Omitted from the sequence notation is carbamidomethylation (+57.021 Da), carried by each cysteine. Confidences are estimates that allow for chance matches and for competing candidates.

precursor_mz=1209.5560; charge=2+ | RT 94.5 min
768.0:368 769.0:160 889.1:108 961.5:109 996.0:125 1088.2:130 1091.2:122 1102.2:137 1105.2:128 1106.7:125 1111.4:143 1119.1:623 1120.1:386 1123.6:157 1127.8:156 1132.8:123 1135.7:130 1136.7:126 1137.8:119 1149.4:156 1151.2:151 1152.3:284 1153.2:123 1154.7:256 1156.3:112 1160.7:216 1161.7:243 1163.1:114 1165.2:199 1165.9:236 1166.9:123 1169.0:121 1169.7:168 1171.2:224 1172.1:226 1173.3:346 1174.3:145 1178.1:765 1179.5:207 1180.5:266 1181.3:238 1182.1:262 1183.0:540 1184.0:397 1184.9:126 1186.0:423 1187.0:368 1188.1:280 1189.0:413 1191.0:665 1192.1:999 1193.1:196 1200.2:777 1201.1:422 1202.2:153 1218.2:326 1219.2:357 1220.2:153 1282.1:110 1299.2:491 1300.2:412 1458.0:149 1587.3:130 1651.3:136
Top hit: no reliable match

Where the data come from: Proteins were digested with trypsin. Precursors were fragmented using CID. Fragment masses are of low resolution, good to about 0.5 m/z.